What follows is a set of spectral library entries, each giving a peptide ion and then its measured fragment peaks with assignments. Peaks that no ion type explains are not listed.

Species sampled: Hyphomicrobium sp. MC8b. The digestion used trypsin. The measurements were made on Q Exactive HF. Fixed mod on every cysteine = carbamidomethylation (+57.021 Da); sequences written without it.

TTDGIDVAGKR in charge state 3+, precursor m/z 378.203
84.081[12%] = immonium K-NH3
86.097[100%] = immonium L/I
88.040[3%] = immonium D
101.072[2%] = internal AG-CO
112.087[12%] = immonium R-NH3
129.066[8%] = internal AG
143.118[25%] = internal GI-CO
158.093[5%] = y1-NH3+
171.113[9%] = internal GI
173.055[4%] = internal DG
175.106[14%] = a2+
175.121[41%] = y1+
185.092[8%] = b2-H2O+
186.124[11%] = internal GK
187.108[13%] = internal DV-CO
189.087[4%] = internal TD-CO
203.103[10%] = b2+
215.102[2%] = internal DV
216.140[7%] = y4++
217.082[11%] = internal TD
256.094[3%] = internal TDG-H2O
274.103[9%] = internal TDG
286.140[15%] = internal DGI
286.186[3%] = y2-NH3+
303.213[3%] = y2+
343.208[4%] = y3-NH3+
360.235[23%] = y3+
414.243[8%] = y4-NH3+
431.272[50%] = y4+
530.341[30%] = y5+
627.359[3%] = y6-H2O+
628.344[4%] = y6-NH3+
645.368[49%] = y6+
Confidence: 0.99

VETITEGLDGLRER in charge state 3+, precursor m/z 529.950
112.087[4%] = immonium R-NH3
175.119[33%] = y1+
187.144[84%] = internal TI-CO
197.128[4%] = internal TI-H2O
201.123[85%] = a2+
203.103[19%] = internal ET-CO
213.087[15%] = internal ET-H2O
215.139[17%] = internal TI
229.118[58%] = b2+
231.097[21%] = internal ET
288.119[13%] = internal TEG
304.163[5%] = y2+
312.156[9%] = b3-H2O+
315.687[100%] = y5++
330.165[6%] = b3+
373.201[4%] = y6++
415.178[3%] = internal EGLD
443.235[6%] = y3-NH3+
456.255[4%] = internal GLRE
458.254[37%] = y8++
522.774[12%] = y9++
564.297[4%] = y10-H2O++
573.299[67%] = y10++
613.344[20%] = y5-NH3+
629.840[20%] = y11++
630.368[34%] = y5+
671.357[4%] = y12-H2O++
680.363[46%] = y12++
728.366[15%] = y6-NH3+
735.880[4%] = y13-H2O++
744.884[13%] = y13++
898.473[20%] = y8-NH3+
1027.523[3%] = y9-NH3+
1128.569[14%] = b11+
Confidence: 0.99

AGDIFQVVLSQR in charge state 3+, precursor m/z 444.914
101.071[33%] = a2+
112.087[7%] = immonium R-NH3
120.081[69%] = immonium F
129.066[16%] = b2+
158.092[7%] = y1-NH3+
171.149[3%] = internal VV-CO
175.119[50%] = y1+
183.112[9%] = internal LS-H2O
185.165[12%] = internal VL-CO
199.144[3%] = internal VV
201.123[20%] = internal LS
213.159[6%] = internal VL
216.098[16%] = a3+
233.165[8%] = internal IF-CO
244.092[49%] = b3+
261.158[4%] = internal IF
276.133[33%] = internal FQ
286.148[16%] = y2-NH3+
303.176[12%] = y2+
329.181[31%] = a4+
357.176[15%] = b4+
373.184[12%] = y3-NH3+
389.215[4%] = internal IFQ
390.209[52%] = y3+
433.208[3%] = internal GDIF
485.283[7%] = y4-H2O+
486.264[9%] = y4-NH3+
503.292[100%] = y4+
602.361[68%] = y5+
632.304[3%] = b6+
701.427[23%] = y6+
812.462[4%] = y7-NH3+
829.491[3%] = y7+
Confidence: 0.99

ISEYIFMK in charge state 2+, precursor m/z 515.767
84.045[11%] = immonium E-H2O
84.081[19%] = immonium K-NH3
86.097[100%] = immonium L/I
102.055[6%] = immonium E
104.053[1%] = immonium M
120.081[9%] = immonium F
129.102[22%] = y1-H2O+
130.086[7%] = y1-NH3+
136.076[12%] = immonium Y
147.112[14%] = y1+
173.128[10%] = a2+
183.112[5%] = b2-H2O+
201.124[7%] = b2+
217.082[10%] = internal SE
249.160[4%] = internal YI-CO
251.120[3%] = internal FM-CO
261.160[1%] = internal IF
265.118[2%] = internal EY-CO
277.154[5%] = internal YI
278.154[10%] = y2+
279.116[1%] = internal FM
293.114[5%] = internal EY
362.136[1%] = internal SEY-H2O
380.144[15%] = internal SEY
425.223[12%] = y3+
493.233[4%] = b4+
538.309[2%] = y4+
701.366[2%] = y5+
917.446[1%] = y7+
Confidence: 0.99